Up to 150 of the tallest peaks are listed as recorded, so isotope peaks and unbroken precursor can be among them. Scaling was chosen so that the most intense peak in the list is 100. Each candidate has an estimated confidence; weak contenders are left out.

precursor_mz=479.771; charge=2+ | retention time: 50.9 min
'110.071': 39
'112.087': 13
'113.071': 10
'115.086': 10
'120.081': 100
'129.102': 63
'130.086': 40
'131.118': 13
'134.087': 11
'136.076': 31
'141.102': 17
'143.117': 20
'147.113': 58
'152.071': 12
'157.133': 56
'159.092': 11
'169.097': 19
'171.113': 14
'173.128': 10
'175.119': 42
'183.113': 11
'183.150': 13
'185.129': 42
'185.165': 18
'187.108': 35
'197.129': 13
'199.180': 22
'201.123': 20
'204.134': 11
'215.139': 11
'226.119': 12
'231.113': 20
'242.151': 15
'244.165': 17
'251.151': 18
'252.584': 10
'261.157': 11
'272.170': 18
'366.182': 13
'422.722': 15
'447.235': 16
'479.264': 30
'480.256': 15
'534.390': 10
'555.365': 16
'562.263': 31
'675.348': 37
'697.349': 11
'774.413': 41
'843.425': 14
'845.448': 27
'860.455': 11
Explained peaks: 129.10 -> y1-H2O; 147.11 -> y1; 157.13 -> a2; 185.13 -> b2; 774.41 -> y6; 130.09 -> y1-NH3; 675.35 -> y5; 562.26 -> y4; 845.45 -> y7; 447.24 -> y3; 261.16 -> y2; 159.09 -> Imm-W
Call: LAVLDWNK
Probability: 0.99
Modified residues: none; Matched intensity: 36%; Cleavages seen: 7 of 7; Taxon: Mus musculus; Order taken from the database: none

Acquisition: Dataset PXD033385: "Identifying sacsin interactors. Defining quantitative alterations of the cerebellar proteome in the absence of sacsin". Species listed for the study: Homo sapiens and Mus musculus. Experimental condition: strain: C57BL/6; material: cerebellum; genotype: Sacs knockout; extract: whole tissue lysate (8 M urea); method: Orbitrap Exploris 480. Digest: trypsin. For these spectra the fragmentation method was HCD.